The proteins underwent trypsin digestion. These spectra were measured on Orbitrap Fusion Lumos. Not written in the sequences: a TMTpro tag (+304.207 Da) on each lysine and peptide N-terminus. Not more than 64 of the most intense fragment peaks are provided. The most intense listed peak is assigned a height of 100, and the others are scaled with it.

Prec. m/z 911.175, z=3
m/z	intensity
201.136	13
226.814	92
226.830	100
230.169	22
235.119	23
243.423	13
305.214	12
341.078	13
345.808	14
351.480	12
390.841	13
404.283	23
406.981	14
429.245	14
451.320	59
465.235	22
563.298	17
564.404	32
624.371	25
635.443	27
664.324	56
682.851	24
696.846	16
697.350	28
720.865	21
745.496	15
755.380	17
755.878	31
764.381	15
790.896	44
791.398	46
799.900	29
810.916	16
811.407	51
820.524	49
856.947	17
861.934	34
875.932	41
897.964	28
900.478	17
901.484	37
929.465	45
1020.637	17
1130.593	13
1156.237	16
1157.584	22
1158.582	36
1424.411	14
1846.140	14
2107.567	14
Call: EEQHTPVSDISALTVGQALK (0.99)
Calculated monoisotopic mass: 2730.5049 Da
Cleavages seen: 11 of 19
Observed mass: 2730.503 Da
Assignments: 451.32 -> y1 +K | 564.40 -> y2 +L | 635.44 -> y3 +A | 820.52 -> y5 +GQ | 1020.64 -> y7 +TV | 563.30 -> b2 +EE | 929.47 -> b5 +QHT | 465.24 -> b5^2 | 664.32 -> b9^2 | 720.87 -> b10^2 +I | 764.38 -> b11^2 +S | 799.90 -> b12^2 +A | 755.38 -> b11-H2O^2 | 755.88 -> b11-NH3^2 | 790.90 -> b12-H2O^2 | 791.40 -> b12-NH3^2 | 897.96 -> b14-H2O^2 | 305.21 -> whole tag